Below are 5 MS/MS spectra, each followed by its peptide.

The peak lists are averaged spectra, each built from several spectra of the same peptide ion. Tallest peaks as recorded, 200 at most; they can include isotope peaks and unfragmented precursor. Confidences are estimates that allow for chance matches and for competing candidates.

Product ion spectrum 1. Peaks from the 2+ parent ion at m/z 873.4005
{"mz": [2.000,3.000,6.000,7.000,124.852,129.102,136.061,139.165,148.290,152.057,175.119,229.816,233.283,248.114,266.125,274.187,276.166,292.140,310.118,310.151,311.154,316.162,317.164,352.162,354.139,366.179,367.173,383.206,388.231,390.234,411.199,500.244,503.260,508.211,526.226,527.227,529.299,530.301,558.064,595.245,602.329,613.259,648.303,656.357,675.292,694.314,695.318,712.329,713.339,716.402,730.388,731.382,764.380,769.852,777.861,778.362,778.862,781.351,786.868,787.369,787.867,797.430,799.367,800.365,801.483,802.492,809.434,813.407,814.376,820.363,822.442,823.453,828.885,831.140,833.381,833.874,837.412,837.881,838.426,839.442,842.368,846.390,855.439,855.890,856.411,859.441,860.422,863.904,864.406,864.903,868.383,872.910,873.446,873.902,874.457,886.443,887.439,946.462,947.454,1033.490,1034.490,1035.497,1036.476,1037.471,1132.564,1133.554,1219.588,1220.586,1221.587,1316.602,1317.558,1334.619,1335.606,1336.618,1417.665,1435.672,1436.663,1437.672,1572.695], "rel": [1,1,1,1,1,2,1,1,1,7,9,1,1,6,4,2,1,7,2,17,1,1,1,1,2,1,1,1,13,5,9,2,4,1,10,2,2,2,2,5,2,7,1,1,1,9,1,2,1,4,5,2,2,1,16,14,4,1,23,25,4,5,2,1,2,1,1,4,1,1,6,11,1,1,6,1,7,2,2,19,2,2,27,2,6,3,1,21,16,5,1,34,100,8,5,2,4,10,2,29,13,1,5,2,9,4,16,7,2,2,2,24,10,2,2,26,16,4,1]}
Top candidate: ATHTDSVSSEQ(+0.98)VDNVR [secure, 99%]
Matched intensity: 21%
Bonds covered: 15 of 15
Order not shown by the fragments: none
Explained peaks:
175.119 → y1
274.187 → y2
292.140 → b3-18
310.151 → b3
311.154 → b3 iso1
354.139 → internal HTD
383.206 → a4
388.231 → y3
411.199 → b4
503.260 → y4
526.226 → b5
527.227 → b5 iso1
595.245 → b6-18
602.329 → y5
613.259 → b6
694.314 → b7-18
695.318 → b7-18 iso1
712.329 → b7
713.339 → b7 iso1
731.382 → y6
781.351 → b8-18
787.369 → y14^2+
787.867 → y14^2+ iso1
799.367 → b8
800.365 → b8 iso1
828.885 → y15-18^2+
837.881 → y15^2+
860.422 → y7
868.383 → b9-18
947.454 → y8
1335.606 → y12
1336.618 → y12 iso1

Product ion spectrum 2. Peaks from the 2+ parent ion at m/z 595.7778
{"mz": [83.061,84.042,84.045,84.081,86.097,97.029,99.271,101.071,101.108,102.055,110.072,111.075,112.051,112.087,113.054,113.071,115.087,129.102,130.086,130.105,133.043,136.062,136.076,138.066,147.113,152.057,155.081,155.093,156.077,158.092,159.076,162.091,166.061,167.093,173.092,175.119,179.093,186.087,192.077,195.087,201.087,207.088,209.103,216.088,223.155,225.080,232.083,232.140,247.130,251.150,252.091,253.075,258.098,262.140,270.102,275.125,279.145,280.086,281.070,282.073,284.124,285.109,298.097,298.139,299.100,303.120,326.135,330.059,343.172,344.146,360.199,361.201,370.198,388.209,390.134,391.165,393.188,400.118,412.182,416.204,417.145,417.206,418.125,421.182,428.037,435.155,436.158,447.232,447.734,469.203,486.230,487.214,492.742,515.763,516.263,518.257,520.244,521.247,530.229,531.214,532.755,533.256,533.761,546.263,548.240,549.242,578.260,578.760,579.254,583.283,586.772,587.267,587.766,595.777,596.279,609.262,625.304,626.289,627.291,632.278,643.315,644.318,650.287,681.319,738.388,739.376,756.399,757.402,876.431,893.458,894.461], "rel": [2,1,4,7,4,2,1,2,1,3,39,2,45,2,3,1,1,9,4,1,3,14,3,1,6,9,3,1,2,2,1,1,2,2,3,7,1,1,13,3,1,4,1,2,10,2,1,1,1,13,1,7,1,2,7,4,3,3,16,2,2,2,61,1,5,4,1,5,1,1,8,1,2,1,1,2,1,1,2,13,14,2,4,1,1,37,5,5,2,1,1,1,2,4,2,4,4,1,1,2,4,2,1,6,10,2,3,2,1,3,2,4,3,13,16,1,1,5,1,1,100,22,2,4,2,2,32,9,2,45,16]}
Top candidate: C(+57.02)HHLPGEQGR [secure, 99%]
Matched intensity: 68%
Bonds covered: 8 of 9
Order not shown by the fragments: G6-E7
Explained peaks:
84.045 → immonium E-18
86.097 → immonium L/I
101.071 → immonium Q
102.055 → immonium E
110.072 → immonium H
111.075 → immonium H iso1
112.087 → immonium R-17
133.043 → a1
155.081 → internal PG
158.092 → y1-17
175.119 → y1
186.087 → internal QG
223.155 → internal HL-28
232.140 → y2
247.130 → internal HH-28
251.150 → internal HL
270.102 → a2
275.125 → internal HH
280.086 → b2-18
284.124 → internal PGE
298.097 → b2
299.100 → b2 iso1
343.172 → y3-17
360.199 → y3
361.201 → y3 iso1
388.209 → internal HHL
412.182 → internal PGEQ
417.145 → b3-18
435.155 → b3
436.158 → b3 iso1
447.232 → y8^2+
447.734 → y8^2+ iso1
469.203 → internal PGEQG
515.763 → y9^2+
516.263 → y9^2+ iso1
520.244 → a4
521.247 → a4 iso1
530.229 → b4-18
546.263 → y5
548.240 → b4
549.242 → b4 iso1
586.772 → precursor-18^2+
587.267 → precursor-17^2+
587.766 → precursor-17^2+ iso1
595.777 → precursor^2+
596.279 → precursor^2+ iso1
625.304 → y6-18
626.289 → y6-17
627.291 → y6-17 iso1
643.315 → y6
644.318 → y6 iso1
738.388 → y7-18
739.376 → y7-17
756.399 → y7
757.402 → y7 iso1
876.431 → y8-17
893.458 → y8
894.461 → y8 iso1

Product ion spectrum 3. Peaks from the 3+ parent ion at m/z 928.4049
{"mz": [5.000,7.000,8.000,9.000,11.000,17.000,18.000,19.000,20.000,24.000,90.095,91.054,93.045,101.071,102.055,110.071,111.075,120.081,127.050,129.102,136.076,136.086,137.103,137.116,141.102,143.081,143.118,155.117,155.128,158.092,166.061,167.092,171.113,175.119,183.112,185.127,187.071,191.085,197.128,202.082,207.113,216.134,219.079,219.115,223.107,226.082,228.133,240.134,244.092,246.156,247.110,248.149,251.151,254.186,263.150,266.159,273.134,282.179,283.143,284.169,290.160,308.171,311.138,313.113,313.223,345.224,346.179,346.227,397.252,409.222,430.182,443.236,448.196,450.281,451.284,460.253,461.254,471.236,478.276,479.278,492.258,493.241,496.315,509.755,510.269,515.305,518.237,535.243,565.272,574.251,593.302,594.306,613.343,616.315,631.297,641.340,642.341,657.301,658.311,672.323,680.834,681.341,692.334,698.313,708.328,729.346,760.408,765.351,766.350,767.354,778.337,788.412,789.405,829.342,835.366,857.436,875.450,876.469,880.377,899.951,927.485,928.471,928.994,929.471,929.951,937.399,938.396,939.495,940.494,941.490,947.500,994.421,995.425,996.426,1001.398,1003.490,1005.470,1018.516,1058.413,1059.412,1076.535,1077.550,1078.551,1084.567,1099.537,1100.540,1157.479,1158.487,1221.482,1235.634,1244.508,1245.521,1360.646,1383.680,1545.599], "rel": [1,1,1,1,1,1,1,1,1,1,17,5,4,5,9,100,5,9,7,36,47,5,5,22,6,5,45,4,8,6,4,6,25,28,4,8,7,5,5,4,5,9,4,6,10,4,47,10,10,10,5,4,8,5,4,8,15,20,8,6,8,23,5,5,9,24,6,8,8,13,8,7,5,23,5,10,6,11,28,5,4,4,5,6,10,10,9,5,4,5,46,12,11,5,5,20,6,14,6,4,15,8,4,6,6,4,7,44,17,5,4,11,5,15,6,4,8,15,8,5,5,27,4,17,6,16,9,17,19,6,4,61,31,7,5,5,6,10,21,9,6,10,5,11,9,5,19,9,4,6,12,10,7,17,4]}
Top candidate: AVGLHYFSKGNGEN(+0.98)SYGGN(+0.98)GDM(+15.99)TYAR [probable, 95%]
Matched intensity: 57%
Bonds covered: 16 of 25
Order not shown by the fragments: A1-V2, L4-H5, S8-G12, N14-S15, G18-N19, G20-D21
Explained peaks:
102.055 → immonium E
110.071 → immonium H
111.075 → immonium H iso1
120.081 → immonium F
136.076 → immonium Y
143.118 → a2
158.092 → y1-17
171.113 → b2
175.119 → y1
228.133 → b3
246.156 → y2
308.171 → internal GLH
409.222 → y3
448.196 → internal HYF
450.281 → a5
451.284 → a5 iso1
471.236 → internal GLHY
478.276 → b5
479.278 → b5 iso1
492.258 → y4-18
493.241 → y4-17
510.269 → y4
593.302 → y5-64
594.306 → y5-64 iso1
613.343 → a6
616.315 → b12^2+
641.340 → b6
642.341 → b6 iso1
657.301 → y5
658.311 → y5 iso1
672.323 → b13-17^2+
680.834 → b13^2+
681.341 → b13^2+ iso1
708.328 → y6-64
729.346 → b14-18^2+
760.408 → a7
765.351 → y7-64
766.350 → y7-64 iso1
767.354 → y7-64 iso2
788.412 → b7
789.405 → b7 iso1
829.342 → y7
857.436 → b8-18
880.377 → y8-64
937.399 → y9-64
938.396 → y9-64 iso1
994.421 → y10-64
995.425 → y10-64 iso1
996.426 → y10-64 iso2
1001.398 → y9
1058.413 → y10
1059.412 → y10 iso1
1157.479 → y11-64
1158.487 → y11-64 iso1
1221.482 → y11
1244.508 → y12-64
1245.521 → y12-64 iso1
1545.599 → y15-64

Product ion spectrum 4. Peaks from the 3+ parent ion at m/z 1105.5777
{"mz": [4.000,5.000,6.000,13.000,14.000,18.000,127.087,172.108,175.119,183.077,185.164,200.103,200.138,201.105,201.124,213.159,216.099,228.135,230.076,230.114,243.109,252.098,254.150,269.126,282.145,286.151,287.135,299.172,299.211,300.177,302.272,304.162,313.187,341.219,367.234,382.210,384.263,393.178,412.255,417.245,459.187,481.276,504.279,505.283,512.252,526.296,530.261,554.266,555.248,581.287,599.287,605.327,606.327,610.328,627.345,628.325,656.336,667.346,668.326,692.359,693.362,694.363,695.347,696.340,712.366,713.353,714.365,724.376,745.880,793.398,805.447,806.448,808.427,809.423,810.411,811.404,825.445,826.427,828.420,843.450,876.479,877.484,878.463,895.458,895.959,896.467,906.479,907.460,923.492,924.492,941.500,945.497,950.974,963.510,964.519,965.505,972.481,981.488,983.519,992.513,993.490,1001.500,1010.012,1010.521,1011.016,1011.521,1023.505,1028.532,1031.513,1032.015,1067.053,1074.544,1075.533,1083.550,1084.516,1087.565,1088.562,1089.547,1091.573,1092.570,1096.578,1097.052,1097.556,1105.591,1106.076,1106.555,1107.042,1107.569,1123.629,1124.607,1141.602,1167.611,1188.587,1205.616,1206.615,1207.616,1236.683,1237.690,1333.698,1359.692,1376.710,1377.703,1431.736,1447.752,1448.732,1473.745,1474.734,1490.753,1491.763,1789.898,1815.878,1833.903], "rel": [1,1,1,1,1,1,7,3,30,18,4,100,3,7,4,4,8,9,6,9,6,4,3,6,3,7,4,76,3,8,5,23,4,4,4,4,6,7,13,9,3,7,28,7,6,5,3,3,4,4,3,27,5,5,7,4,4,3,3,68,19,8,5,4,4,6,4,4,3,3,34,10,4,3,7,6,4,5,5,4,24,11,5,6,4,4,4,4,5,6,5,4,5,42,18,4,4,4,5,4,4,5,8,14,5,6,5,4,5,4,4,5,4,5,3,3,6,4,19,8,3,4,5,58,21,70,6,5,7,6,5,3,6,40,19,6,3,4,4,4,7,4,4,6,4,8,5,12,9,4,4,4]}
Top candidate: AQVINTNSLSLITQN(+0.98)NINK(+42.01)NQSALSTSIER [secure, 99%]
Matched intensity: 67%
Bonds covered: 20 of 29
Order not shown by the fragments: A1-Q2, N7-S8, I12-K19
Explained peaks:
172.108 → a2
175.119 → y1
183.077 → b2-17
185.164 → internal VI-28
200.103 → b2
200.138 → internal QV-28
201.105 → b2 iso1
201.124 → internal SL
213.159 → internal VI
216.099 → internal NT
228.135 → internal QV
230.076 → internal N(+0.98)N
230.114 → internal TQ
243.109 → internal NQ
282.145 → b3-17
286.151 → y2-18
287.135 → y2-17
299.172 → b3
300.177 → b3 iso1
304.162 → y2
341.219 → internal QVI
384.263 → a4
412.255 → b4
417.245 → y3
459.187 → internal TQN(+0.98)N
504.279 → y4
505.283 → y4 iso1
526.296 → b5
605.327 → y5
606.327 → y5 iso1
610.328 → b6-17
627.345 → b6
692.359 → y6
693.362 → y6 iso1
694.363 → y6 iso2
805.447 → y7
806.448 → y7 iso1
810.411 → b8-18
811.404 → b8-17
828.420 → b8
876.479 → y8
877.484 → y8 iso1
907.460 → y16-18^2+
923.492 → b9-18
941.500 → b9
945.497 → y9-18
963.510 → y9
964.519 → y9 iso1
1010.521 → b10-18
1011.521 → b10-18 iso1
1028.532 → b10
1074.544 → y10-17
1075.533 → y10-17 iso1
1087.565 → y19^2+
1091.573 → y10
1092.570 → y10 iso1
1105.591 → precursor^3+
1124.607 → b11-17
1167.611 → b21-18^2+
1188.587 → y11-17
1205.616 → y11
1206.615 → y11 iso1
1207.616 → y11 iso2
1236.683 → b12-18
1237.690 → b12-17

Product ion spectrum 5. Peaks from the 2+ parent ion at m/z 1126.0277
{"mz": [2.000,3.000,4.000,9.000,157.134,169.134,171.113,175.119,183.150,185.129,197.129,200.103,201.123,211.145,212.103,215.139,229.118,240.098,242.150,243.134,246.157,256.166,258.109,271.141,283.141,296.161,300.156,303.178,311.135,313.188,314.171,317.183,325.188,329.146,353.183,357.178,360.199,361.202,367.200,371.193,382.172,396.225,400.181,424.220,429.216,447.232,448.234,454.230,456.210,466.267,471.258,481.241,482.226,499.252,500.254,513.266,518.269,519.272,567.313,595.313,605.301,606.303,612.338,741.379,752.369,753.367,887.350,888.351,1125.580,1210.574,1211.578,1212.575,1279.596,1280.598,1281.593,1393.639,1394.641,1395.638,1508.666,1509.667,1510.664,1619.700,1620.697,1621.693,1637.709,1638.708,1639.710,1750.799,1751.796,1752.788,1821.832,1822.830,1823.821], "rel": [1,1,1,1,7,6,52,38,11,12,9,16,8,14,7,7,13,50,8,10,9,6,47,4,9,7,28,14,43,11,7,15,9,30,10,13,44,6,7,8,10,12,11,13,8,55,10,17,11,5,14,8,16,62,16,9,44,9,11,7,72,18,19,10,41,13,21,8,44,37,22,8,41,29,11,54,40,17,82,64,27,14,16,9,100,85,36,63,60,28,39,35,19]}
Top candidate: AVEQALEDNCPLICFSASGGAR [secure, 99%]
Matched intensity: 34%
Bonds covered: 13 of 21
Order not shown by the fragments: A1-V2, Q4-A5, D8-C14
Explained peaks:
171.113 → b2
175.119 → y1
246.157 → y2
296.161 → internal ALE-18
300.156 → b3
303.178 → y3
311.135 → internal EQA-18
313.188 → internal QAL
314.171 → internal ALE
329.146 → internal EQA
357.178 → internal VEQ
360.199 → y4
361.202 → y4 iso1
447.232 → y5
448.234 → y5 iso1
471.258 → a5
481.241 → b5-18
482.226 → b5-17
499.252 → b5
500.254 → b5 iso1
518.269 → y6
519.272 → y6 iso1
595.313 → b6-17
605.301 → y7
606.303 → y7 iso1
612.338 → b6
741.379 → b7
752.369 → y8
753.367 → y8 iso1

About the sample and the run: In terms of species, the sample is from Escherichia coli. MS2 fragmentation method: HCD.